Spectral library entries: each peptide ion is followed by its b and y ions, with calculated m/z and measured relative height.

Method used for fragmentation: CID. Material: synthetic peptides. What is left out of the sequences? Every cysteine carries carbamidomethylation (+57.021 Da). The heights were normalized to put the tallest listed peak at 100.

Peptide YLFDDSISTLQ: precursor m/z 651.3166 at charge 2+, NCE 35
260.160 18 y2+
277.155 6 b2+
361.208 12 y3+
424.223 7 b3+
448.240 95 y4+
539.250 7 b4+
561.324 17 y5+
741.309 17 b6+
763.383 5 y7+
854.393 100 b7+
878.410 11 y8+
941.425 21 b8+
1025.479 8 y9+
1042.473 15 b9+
1138.563 16 y10+
1155.557 74 b10+

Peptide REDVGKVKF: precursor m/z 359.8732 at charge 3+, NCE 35
166.086 7 y1+
261.176 1 y4++
286.151 2 b2+
289.687 5 y5++
339.221 100 y6++
393.250 4 y3+
401.178 57 b3+
456.767 12 b8++
500.246 3 b4+
521.345 2 y4+
557.268 3 b5+
578.366 6 y5+
685.363 1 b6+

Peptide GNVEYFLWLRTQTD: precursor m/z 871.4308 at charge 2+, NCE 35
363.151 2 y3+
400.183 2 b4+
464.199 13 y4+
516.777 2 y8++
563.246 4 b5+
620.300 100 y5+
639.835 15 b10++
671.843 1 y10++
690.359 5 b11++
710.314 12 b6+
733.384 65 y6+
736.364 20 y11++
754.388 37 b12++
785.899 5 y12++
804.912 75 b13++
823.398 25 b7+
842.920 18 y13++
919.463 65 y7+
1009.478 35 b8+
1032.547 28 y8+
1122.562 59 b9+
1179.616 19 y9+
1278.663 67 b10+
1342.679 10 y10+
1379.711 12 b11+
1471.722 3 y11+
1507.769 16 b12+

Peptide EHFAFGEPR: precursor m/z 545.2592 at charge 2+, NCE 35
175.119 3 y1+
267.109 26 b2+
272.172 62 y2+
401.214 6 y3+
414.177 25 b3+
458.236 67 y4+
480.738 16 y8++
485.214 12 b4+
605.304 54 y5+
632.283 13 b5+
676.341 59 y6+
689.304 3 b6+
818.347 33 b7+
823.410 100 y7+

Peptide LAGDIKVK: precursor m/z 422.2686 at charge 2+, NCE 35
147.113 4 y1+
185.128 29 b2+
242.150 3 b3+
244.184 2 y4++
246.181 3 y2+
330.208 17 y6++
357.177 10 b4+
365.727 22 y7++
374.276 4 y3+
470.261 4 b5+
487.360 15 y4+
598.356 2 b6+
602.387 5 y5+
659.409 100 y6+
697.424 9 b7+
730.446 22 y7+

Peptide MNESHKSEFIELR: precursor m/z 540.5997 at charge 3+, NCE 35
175.119 4 y1+
246.091 13 b2+
265.668 2 y4++
288.203 53 y2+
339.203 3 y5++
364.163 8 b6++
375.133 8 b3+
407.679 4 b7++
417.246 29 y3+
447.240 1 y7++
462.165 3 b4+
472.201 23 b8++
511.287 14 y8++
530.330 35 y4+
579.817 16 y9++
599.224 5 b5+
602.277 13 b10++
623.333 25 y10++
666.798 38 b11++
677.398 38 y5+
687.854 76 y11++
723.340 3 b12++
727.319 14 b6+
744.876 100 y12++
806.441 10 y6+
814.351 1 b7+
893.473 18 y7+
943.394 2 b8+
1021.568 2 y8+
1090.462 2 b9+

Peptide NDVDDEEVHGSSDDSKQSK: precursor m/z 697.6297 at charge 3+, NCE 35
230.077 8 b2+
329.146 11 b3+
346.682 3 y6++
444.173 4 b4+
447.712 1 y8++
491.228 1 y9++
519.739 4 y10++
559.199 2 b5+
577.330 8 y5+
588.268 10 y11++
599.236 2 b11++
637.802 6 y12++
642.752 2 b12++
688.242 37 b6+
757.779 5 b14++
766.845 11 y14++
801.295 1 b15++
807.384 3 y7+
824.358 24 y15++
881.872 100 y16++
894.416 2 y8+
916.353 6 b8+
931.406 80 y17++
972.888 1 b18++
981.448 1 y9+
988.919 6 y18++
1038.470 3 y10+

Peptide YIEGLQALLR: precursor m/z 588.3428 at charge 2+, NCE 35
175.119 3 y1+
277.155 28 b2+
288.203 15 y2+
300.695 2 y5++
401.287 15 y3+
406.197 12 b3+
450.269 11 y8++
463.219 5 b4+
472.324 17 y4+
506.811 4 y9++
576.303 16 b5+
600.383 33 y5+
704.361 8 b6+
713.467 10 y6+
770.488 44 y7+
775.398 7 b7+
888.483 13 b8+
899.531 100 y8+
1001.567 12 b9+
1012.615 2 y9+